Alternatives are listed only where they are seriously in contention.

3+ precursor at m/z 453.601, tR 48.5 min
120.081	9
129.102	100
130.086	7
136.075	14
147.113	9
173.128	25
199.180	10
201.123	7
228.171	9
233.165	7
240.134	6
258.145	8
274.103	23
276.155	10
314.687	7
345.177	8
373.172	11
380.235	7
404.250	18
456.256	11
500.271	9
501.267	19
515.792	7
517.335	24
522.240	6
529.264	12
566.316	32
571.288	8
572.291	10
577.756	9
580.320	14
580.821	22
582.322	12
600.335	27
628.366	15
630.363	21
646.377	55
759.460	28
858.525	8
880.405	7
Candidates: {"VKTGDVIEIKEK": "99%"}
Molecular formula: C60H107N15O20
Explained intensity: 72%
Backbone bonds with an ion: 10 of 11
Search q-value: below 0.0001
Neutral mass: 1357.781 Da
Residues whose order the peaks leave open: G4-D5
Fragment ions: 147.113 -> y1, 276.155 -> y2, 404.250 -> y3, 517.335 -> y4, 646.377 -> y5, 759.460 -> y6, 380.235 -> y6^2, 858.525 -> y7, 515.792 -> y9^2, 566.316 -> y10^2, 630.363 -> y11^2, 228.171 -> b2, 501.267 -> b5, 600.335 -> b6, 129.102 -> y1-H2O, 130.086 -> y1-NH3, 258.145 -> y2-H2O, 628.366 -> y5-H2O, 314.687 -> y5-H2O^2, 582.322 -> b6-H2O, 274.103 -> internal-TGD, 373.172 -> internal-TGDV, 500.271 -> internal-EIKE

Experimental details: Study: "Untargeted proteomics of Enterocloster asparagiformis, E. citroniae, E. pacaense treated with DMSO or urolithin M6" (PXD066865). Sample conditions: material: cell lysate; treatment: vehicle (DMSO); time: 4 h. The digestion used trypsin. For these measurements the instrument was Orbitrap Fusion.